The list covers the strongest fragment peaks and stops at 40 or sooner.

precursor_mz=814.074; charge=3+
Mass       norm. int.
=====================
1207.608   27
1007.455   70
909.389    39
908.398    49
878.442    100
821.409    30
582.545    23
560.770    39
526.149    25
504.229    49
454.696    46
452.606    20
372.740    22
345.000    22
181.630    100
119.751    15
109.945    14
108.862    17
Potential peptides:
- NHGGEDAINVIIESLGVESSMIR, probability 0.90
PTMs: none; Elemental formula: C102H170N30O37S; Monoisotopic mass: 2439.2064 Da; Measured neutral mass: 2439.200 Da
Peak identities:
| m/z | ion |
|---|---|
| 821.409 | y7 |
| 878.442 | y8 |
| 1207.608 | y11 |
| 908.398 | b9 |
| 454.696 | b9++ |
| 1007.455 | b10 |
| 504.229 | b10++ |
| 560.770 | b11++ |

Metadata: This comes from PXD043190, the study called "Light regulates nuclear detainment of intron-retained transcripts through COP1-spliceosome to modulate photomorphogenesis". The analysed material came from Arabidopsis thaliana. Recorded for this sample: genotype: DCS3 overexpression (HA tag); treatment: immunoprecipitation bait DCS3 (HA tag). Proteins were digested with trypsin. Spectra were recorded on Orbitrap Fusion using HCD fragmentation.